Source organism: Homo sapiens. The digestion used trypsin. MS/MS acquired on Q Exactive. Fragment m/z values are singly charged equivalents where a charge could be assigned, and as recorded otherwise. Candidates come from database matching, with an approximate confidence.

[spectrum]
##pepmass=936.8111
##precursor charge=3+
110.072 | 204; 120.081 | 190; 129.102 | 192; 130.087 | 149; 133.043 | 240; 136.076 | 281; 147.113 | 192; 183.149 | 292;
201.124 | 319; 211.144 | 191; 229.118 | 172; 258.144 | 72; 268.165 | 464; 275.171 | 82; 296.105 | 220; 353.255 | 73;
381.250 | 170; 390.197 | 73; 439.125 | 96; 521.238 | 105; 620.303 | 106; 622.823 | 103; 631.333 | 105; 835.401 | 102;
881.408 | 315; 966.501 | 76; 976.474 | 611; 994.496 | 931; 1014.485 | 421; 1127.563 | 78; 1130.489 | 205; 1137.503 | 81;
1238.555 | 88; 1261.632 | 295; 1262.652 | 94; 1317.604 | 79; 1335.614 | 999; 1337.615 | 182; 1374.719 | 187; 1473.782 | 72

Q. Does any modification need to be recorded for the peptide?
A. Nope.

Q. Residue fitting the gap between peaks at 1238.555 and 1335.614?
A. Gap 97.059: proline (P), residue mass 97.053.

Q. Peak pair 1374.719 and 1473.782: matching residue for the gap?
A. The difference is 99.063, which corresponds to valine (V), residue mass 99.068.

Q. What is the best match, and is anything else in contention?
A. IHDSLNNSLPIGLVPTNSTNTVMDQK (prob. 0.99)

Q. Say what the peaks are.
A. 110.072 (Imm-H), 129.102 (y1-H2O+), 130.087 (y1-NH3+), 147.113 (y1+), 183.149 (internal LP-CO), 201.124 (internal SL), 211.144 (internal LP), 258.144 (y2-NH3+), 268.165 (internal PIG), 275.171 (y2+), 381.250 (internal LPIG), 390.197 (y3+), 521.238 (y4+), 620.303 (y5+), 622.823 (b12-NH3++), 631.333 (b12++), 835.401 (y7+), 881.408 (b8+), 966.501 (a9+), 976.474 (b9-H2O+), 994.496 (b9+), 1137.503 (y10+), 1238.555 (y11+), 1261.632 (b12+), 1317.604 (y12-H2O+), 1335.614 (y12+), 1374.719 (b13+), 1473.782 (b14+)

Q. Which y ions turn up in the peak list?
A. y1, y2, y3, y4, y5, y7, y10, y11 and y12.

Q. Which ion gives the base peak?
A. m/z 1335.614 is labelled y12+, which refers to the last 12 residues (PTNSTNTVMDQK), charge 1+.